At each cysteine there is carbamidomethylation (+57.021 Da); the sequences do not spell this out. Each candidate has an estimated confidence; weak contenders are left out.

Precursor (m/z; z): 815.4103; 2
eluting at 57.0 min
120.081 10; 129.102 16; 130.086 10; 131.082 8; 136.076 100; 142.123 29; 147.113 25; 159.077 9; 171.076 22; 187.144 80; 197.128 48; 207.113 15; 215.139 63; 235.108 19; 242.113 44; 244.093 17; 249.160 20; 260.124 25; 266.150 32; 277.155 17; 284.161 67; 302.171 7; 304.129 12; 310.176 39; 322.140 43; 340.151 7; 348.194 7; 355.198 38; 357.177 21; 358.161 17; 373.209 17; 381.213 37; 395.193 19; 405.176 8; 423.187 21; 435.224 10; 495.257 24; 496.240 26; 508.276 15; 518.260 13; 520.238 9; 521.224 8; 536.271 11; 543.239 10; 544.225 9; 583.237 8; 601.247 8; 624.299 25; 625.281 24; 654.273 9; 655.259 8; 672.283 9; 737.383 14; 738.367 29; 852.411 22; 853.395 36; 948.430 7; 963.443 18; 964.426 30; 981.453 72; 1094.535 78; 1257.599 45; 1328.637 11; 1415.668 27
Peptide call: ITSAYLQDIEN(+0.98)AYK
Estimated confidence: highly likely
Other candidates: n/a
Modifications: deamidation on N11
Formula: C73H112N16O26
Calculated monoisotopic mass: 1628.7934 Da
Precursor mass error: +7.8 ppm
Explained intensity: 82%
Backbone bonds with an ion: 12 of 13
Protein: NADH dehydrogenase [ubiquinone] 1 alpha subcomplex subunit 10, mitochondrial (NDUFA10, O95299)
Observed mass: 1628.806 Da
Order not fixed by the main ion series: I1-T2
Peak labels:
y1-18	129.102
y1-17	130.086
int(SA-28)	131.082
imm(Y)	136.076
y1	147.113
int(SA)	159.077
a2	187.144
b2-18	197.128
int(AY-28)	207.113
b2	215.139
int(AY)	235.108
int(TSA-18)	242.113
int(QD)	244.093
int(YL-28)	249.160
int(TSA)	260.124
int(YL)	277.155
b3-18	284.161
b3	302.171
int(SAY-18)	304.129
y2	310.176
int(SAY)	322.140
int(DIE-18)	340.151
int(AYL)	348.194
b4-18	355.198
int(LQD)	357.177
int(DIE)	358.161
b4	373.209
y3	381.213
int(TSAY)	423.187
int(SAYL)	435.224
y4	496.240
a5	508.276
b5-18	518.260
int(YLQD)	520.238
b5	536.271
y5	625.281
y6	738.367
y7	853.395
y8-18	963.443
y8-17	964.426
y8	981.453
y9	1094.535
y10	1257.599
y11	1328.637
y12	1415.668

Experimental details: Organism of origin: Homo sapiens. Sample details: clinical group: histologically normal; time: adult; material: heart; extract: basic reversed-phase peptide fractionation; method: basic reversed-phase fractionation, LTQ Orbitrap Velos; fraction: 06. The peptides result from digestion with trypsin. MS/MS fragmentation: HCD.